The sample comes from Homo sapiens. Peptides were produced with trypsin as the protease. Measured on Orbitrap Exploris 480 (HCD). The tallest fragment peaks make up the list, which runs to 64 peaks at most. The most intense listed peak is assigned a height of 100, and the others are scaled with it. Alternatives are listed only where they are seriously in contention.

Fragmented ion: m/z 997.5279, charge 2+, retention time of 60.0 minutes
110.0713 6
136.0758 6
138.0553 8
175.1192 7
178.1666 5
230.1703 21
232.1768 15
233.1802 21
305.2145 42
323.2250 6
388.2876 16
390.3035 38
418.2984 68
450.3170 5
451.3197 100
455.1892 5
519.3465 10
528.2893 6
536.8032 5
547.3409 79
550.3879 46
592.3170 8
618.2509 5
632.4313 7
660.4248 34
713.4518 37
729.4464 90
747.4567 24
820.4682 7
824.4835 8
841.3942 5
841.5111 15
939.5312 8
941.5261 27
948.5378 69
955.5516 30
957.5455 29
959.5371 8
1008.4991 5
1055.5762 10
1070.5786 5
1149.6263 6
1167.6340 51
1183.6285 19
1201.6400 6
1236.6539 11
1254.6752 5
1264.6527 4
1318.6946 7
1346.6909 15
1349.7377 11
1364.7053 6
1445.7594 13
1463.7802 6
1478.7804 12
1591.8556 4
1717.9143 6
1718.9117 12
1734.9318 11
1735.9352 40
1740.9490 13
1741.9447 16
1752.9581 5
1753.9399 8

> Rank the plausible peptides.
(+304.21)-IELS(+79.97)PDNQYVK(+304.21)
ID confidence: 99%

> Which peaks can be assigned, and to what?
451.32 y1; 729.45 b4-H3PO4; 547.34 b2; 948.54 prec-H3PO4++; 418.30 b1; 1167.63 y7; 550.39 y2; 305.21 whole tag; 390.30 a1; 713.45 y3; 660.42 b3; 955.55 y5; 941.53 b6-H3PO4; 1183.63 b8-H3PO4; 1346.69 b9-H3PO4; 841.51 y4; 1445.76 b10-H3PO4; 1478.78 y10-H3PO4; 1236.65 y8-H3PO4; 1349.74 y9-H3PO4; 1055.58 b7-H3PO4; 519.35 a2; 824.48 y4-NH3; 632.43 a3; 136.08 immonium Y; 1149.63 y7-H2O; 1070.58 y6; 455.19 int. PDNQ; 618.25 int. PDNQY

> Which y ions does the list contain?
y1, y2, y3, y4, y5, y6 and y7.

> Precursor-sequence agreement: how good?
The mass error is -0.3 ppm, as the calculated m/z is 997.5282.

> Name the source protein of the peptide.
Interferon-induced protein with tetratricopeptide repeats 3 (IFIT3, O14879), residues 200 to 210.

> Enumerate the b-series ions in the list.
b1, b2 and b3.